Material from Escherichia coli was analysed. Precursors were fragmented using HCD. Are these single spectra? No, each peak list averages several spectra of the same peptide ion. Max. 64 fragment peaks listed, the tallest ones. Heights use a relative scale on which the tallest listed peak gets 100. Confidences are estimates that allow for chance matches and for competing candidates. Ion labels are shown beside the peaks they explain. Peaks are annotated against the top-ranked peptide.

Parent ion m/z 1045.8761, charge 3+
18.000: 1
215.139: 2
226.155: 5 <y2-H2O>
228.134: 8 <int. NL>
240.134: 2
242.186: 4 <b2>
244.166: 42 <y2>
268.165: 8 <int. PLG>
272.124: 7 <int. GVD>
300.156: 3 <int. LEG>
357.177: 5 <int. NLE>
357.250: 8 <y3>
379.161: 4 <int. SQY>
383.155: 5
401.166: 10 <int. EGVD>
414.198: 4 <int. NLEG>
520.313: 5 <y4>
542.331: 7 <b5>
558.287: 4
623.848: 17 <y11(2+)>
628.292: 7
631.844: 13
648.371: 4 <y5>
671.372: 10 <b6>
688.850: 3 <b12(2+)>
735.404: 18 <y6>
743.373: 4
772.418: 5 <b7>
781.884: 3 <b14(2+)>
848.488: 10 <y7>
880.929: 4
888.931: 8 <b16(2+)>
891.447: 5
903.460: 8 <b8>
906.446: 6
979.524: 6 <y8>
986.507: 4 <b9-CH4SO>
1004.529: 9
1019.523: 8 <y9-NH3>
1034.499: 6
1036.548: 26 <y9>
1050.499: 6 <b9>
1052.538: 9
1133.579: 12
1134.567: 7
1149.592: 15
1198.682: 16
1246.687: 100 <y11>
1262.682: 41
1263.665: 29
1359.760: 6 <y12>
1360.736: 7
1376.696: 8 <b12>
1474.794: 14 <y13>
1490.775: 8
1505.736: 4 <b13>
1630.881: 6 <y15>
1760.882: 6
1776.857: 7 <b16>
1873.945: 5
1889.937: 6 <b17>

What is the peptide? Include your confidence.
- IKNSVETMM(ox)VNLEGVDIPLGMISQYLPK (prob. 0.90)
- IKNSVETM(ox)MVNLEGVDIPLGMISQYLPK (prob. 0.05)
Same sequence; the site is what is uncertain.

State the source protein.
D-tagatose-1,6-bisphosphate aldolase subunit GatZ (gatZ, P0C8J8), residues 358 to 385.

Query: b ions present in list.
b2, b5, b6, b7, b8, b9, b12, b13, b14, b16 and b17.

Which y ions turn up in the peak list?
y2, y3, y4, y5, y6, y7, y8, y9, y11, y12, y13 and y15.

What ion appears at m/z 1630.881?
The m/z 1630.881 peak is y15, meaning the last 15 residues (GVDIPLGMISQYLPK), charge 1+.